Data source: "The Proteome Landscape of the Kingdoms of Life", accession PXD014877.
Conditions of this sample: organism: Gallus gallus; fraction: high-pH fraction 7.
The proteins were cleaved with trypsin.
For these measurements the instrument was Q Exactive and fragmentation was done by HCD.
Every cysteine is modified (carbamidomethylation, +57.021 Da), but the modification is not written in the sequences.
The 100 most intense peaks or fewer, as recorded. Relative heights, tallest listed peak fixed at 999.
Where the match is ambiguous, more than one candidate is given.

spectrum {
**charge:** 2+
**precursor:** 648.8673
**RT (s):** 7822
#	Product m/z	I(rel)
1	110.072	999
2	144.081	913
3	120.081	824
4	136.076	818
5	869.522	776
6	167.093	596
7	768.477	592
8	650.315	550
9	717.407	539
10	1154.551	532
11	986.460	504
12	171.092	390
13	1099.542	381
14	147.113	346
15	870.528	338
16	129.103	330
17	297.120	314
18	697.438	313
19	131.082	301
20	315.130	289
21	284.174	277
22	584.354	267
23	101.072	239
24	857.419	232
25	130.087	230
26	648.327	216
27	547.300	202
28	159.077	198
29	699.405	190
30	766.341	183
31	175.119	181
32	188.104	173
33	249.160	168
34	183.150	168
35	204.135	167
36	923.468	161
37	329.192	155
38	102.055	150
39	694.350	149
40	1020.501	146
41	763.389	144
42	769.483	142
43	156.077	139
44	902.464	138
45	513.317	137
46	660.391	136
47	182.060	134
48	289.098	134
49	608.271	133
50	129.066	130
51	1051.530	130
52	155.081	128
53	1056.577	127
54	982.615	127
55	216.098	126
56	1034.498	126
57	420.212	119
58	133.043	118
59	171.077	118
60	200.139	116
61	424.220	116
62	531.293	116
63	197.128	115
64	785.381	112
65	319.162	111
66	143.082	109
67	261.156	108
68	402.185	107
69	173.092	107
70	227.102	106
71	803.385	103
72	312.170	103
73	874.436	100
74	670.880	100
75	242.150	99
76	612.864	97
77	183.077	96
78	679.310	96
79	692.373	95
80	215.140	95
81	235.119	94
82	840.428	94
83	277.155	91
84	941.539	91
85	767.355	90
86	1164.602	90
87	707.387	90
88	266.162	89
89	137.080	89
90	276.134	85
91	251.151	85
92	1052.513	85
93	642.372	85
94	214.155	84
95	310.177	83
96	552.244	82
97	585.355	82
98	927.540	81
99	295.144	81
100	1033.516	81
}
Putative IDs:
1. EANLTALAAIGPR, near certain
Molecular formula: C56H97N17O18 | Calculated monoisotopic mass: 1295.7197 Da | Intensity explained: 20% | Bond coverage: 8 of 12 | Taxon: Gallus gallus
Identified fragments: 175.119 is y1; 329.192 is y3; 513.317 is y5; 584.354 is y6; 697.438 is y7; 768.477 is y8; 869.522 is y9; 982.615 is y10; 315.130 is b3; 312.170 is y3-NH3; 183.077 is b2-H2O; 297.120 is b3-H2O; 102.055 is a1; 173.092 is a2; 585.355 is y6 M+1; 769.483 is y8 M+1; 870.528 is y9 M+1